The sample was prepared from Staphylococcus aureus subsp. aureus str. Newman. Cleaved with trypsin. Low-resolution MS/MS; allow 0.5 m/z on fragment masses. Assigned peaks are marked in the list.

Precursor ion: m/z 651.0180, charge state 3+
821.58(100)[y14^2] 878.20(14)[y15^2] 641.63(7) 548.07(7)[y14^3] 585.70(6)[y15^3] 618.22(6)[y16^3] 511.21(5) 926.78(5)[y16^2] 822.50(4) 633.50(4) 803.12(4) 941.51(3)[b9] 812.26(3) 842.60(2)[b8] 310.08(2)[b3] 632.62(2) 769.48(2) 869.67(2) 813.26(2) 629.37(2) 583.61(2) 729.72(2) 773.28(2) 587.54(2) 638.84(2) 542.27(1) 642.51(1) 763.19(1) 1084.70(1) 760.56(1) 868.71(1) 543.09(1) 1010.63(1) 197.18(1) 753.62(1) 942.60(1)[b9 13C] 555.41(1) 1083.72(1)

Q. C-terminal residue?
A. Lysine, i.e. K.

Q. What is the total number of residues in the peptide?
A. Residue count: 17.

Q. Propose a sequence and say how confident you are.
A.
#1 VPIPSGQYVYSLPNDR[Label:13C(6)15N(4)]K[Label:13C(6)15N(2)], probability 0.99

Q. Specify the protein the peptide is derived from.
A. Arginine repressor (argR, A6QH66), residues 54 to 70.

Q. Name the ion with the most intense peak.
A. The identity of the m/z 821.58 peak is y14^2: the last 14 residues (PSGQYVYSLPNDRK), charge 2+.

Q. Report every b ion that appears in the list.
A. b3, b8 and b9.

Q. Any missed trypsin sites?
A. None present.